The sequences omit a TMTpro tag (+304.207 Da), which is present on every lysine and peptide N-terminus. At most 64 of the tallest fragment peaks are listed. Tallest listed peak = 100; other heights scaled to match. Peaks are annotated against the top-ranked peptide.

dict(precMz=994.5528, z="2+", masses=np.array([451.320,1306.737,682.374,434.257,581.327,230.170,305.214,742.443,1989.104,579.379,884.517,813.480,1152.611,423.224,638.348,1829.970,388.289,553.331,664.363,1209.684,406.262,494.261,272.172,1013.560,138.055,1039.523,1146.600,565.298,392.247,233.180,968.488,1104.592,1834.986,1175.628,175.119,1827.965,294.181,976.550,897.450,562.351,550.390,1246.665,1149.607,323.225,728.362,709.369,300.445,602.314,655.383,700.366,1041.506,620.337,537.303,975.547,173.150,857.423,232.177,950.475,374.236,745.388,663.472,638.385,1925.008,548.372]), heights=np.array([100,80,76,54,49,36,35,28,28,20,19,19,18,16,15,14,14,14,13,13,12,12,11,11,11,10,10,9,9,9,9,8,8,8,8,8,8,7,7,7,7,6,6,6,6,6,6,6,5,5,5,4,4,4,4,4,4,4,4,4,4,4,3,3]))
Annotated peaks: 294.181 [int. PPV]; 305.214 [intact tag]; 406.262 [a1]; 423.224 [int. PPVQ[Deamidated]]; 434.257 [b1]; 451.320 [y1]; 494.261 [int. PPVQ[Deamidated]A]; 553.331 [a2]; 562.351 [y2-17]; 565.298 [int. PPVQ[Deamidated]AA]; 579.379 [y2]; 581.327 [b2]; 664.363 [b3-18]; 682.374 [b3]; 742.443 [y3]; 813.480 [y4]; 884.517 [y5]; 975.547 [b6]; 1013.560 [y6]; 1104.592 [b7]; 1175.628 [b8]; 1209.684 [y8]; 1246.665 [b9]; 1306.737 [y9]
Potential peptides:
  EFTPPVQ[Deamidated]AAYQK, probability 99%
Chemical formula: C80[13C]14H144N16[15N]4O26 | Calculated mass: 1987.0912 Da | Precursor error: -0.1 ppm | Share of listed intensity explained: 65% | Cleavages seen: 10 of 11 | Taxon: Homo sapiens | Measured neutral mass: 1987.091 Da

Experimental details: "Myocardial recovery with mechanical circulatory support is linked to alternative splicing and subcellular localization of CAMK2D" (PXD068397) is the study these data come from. The specimen is from Homo sapiens. Peptides were generated by digestion with trypsin. Instrument | Q Exactive HF-X. Peaks come from MaxQuant's processed lists, in which most multiply charged fragments are given as 1+.